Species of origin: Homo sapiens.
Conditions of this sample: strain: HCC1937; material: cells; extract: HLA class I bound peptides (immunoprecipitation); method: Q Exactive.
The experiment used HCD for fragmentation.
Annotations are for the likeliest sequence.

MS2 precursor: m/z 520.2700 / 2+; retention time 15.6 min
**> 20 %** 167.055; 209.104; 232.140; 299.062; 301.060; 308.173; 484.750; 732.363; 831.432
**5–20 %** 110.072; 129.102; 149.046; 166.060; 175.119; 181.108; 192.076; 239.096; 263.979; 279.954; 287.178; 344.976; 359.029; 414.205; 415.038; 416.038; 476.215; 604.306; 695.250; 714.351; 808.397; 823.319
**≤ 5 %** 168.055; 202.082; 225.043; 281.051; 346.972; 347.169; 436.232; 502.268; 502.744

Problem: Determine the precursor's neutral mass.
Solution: From (m/z − 1.00728) × 2 we get 1038.525 Da.

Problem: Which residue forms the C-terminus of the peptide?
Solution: Arginine (R).

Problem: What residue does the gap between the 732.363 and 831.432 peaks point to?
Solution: Gap: 99.069 | Match: valine (V) | Residue mass: 99.068

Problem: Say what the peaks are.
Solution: 175.119 is y1 +R, 232.140 is y2 +G, 347.169 is y3 +D, 476.215 is y4 +E, 604.306 is y5 +K, 732.363 is y6 +Q, 831.432 is y7 +V, 484.750 is y8++ +H, 209.104 is b2 +AH, 308.173 is b3 +V, 436.232 is b4 +Q, 808.397 is b7 +KED, 714.351 is y6-H2O, 181.108 is a2, 110.072 is imm H

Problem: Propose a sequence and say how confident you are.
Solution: AHVQKEDGR
Estimated confidence: 99%

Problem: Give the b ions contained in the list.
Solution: b2, b3, b4 and b7.

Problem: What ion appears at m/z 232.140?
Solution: It is y2 at m/z 232.140: the last 2 residues (GR), charge 1+.

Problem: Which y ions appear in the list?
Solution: y1, y2, y3, y4, y5, y6, y7 and y8.